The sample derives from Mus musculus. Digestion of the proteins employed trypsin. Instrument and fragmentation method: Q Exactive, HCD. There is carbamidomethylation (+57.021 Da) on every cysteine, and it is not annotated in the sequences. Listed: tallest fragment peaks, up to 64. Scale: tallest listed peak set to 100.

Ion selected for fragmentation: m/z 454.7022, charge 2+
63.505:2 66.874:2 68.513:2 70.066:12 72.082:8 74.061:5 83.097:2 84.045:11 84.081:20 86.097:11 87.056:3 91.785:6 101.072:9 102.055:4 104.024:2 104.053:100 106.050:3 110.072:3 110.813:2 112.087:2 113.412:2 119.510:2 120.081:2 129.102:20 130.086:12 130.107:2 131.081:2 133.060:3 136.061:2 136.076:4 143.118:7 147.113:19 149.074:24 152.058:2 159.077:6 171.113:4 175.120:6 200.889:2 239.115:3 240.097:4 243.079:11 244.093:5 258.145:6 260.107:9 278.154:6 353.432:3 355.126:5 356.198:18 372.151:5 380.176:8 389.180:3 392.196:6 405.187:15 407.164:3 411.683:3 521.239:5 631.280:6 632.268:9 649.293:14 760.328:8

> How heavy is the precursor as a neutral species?
The calculation (m/z − 1.00728) × 2 returns 907.390 Da.

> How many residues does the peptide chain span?
7 residues long.

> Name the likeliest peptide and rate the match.
MQQENMK, secure, 99%

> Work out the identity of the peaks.
147.113 y1 +K
278.154 y2 +M
392.196 y3 +N
521.239 y4 +E
649.293 y5 +Q
389.180 y6++ +Q
260.107 b2 +MQ
129.102 y1-H2O
130.086 y1-NH3
632.268 y5-NH3
760.328 y6-NH3
380.176 y6-H2O++
243.079 b2-NH3
244.093 int(EN)
372.151 int(QEN)
84.045 imm. E-H2O
84.081 imm. K-NH3
87.056 imm. N
101.072 imm. Q
102.055 imm. E
104.053 imm. M
130.107 y1-H2O 13C

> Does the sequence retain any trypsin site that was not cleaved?
No missed sites.

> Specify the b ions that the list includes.
b2.

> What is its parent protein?
rRNA 2'-O-methyltransferase fibrillarin (Fbl, P35550), residues 292 to 298.

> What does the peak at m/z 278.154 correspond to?
Ion: y2. m/z: 278.154. Corresponds to the last 2 residues (MK), charge 1+.